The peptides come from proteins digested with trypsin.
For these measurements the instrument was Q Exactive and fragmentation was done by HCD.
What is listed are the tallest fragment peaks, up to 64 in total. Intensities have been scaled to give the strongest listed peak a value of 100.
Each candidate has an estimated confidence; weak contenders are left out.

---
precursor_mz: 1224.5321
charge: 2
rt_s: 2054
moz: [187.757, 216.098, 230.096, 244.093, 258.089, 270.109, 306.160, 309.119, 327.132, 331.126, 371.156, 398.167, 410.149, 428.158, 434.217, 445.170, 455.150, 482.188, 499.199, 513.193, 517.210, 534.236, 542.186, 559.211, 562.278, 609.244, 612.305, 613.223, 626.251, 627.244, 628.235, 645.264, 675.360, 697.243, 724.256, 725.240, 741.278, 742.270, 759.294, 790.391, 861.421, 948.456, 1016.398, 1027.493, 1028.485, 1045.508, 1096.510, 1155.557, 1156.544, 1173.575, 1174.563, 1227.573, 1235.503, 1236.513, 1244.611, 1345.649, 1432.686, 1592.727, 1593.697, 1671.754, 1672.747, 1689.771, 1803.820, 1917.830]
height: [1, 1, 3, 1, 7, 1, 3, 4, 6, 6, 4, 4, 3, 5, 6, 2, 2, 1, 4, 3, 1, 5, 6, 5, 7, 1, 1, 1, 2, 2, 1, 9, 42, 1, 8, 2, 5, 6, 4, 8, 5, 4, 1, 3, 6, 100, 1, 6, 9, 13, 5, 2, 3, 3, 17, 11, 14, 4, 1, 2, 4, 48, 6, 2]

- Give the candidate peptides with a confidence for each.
  EASGADNNPC(cam)STAQPSADLQQMR (confident)

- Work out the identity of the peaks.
  306.160,y2 +MR
434.217,y3 +Q
562.278,y4 +Q
675.360,y5 +L
790.391,y6 +D
861.421,y7 +A
948.456,y8 +S
1045.508,y9 +P
1173.575,y10 +Q
1244.611,y11 +A
1345.649,y12 +T
1432.686,y13 +S
1592.727,y14 +C(cam)
1689.771,y15 +P
1803.820,y16 +N
1917.830,y17 +N
759.294,b8
1027.493,y9-H2O
1028.485,y9-NH3
1155.557,y10-H2O
1156.544,y10-NH3
1227.573,y11-NH3
1671.754,y15-H2O
1672.747,y15-NH3
270.109,b3-H2O
327.132,b4-H2O
398.167,b5-H2O
513.193,b6-H2O
627.244,b7-H2O
741.278,b8-H2O
742.270,b8-NH3
216.098,int. ASG
230.096,int. PC(cam)-CO
244.093,int. GAD
258.089,int. PC(cam)
331.126,int. SGAD
371.156,int. PSAD
517.210,int. PC(cam)STA
645.264,int. PC(cam)STAQ

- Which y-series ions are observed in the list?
  y2, y3, y4, y5, y6, y7, y8, y9, y10, y11, y12, y13, y14, y15, y16 and y17.

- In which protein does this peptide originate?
  Soluble NSF attachment protein, SNAP family protein (LMXM_02_0310, E9AJJ4), residues 108 to 130.

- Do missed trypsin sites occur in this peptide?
  Count: 0.

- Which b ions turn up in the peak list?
  b8.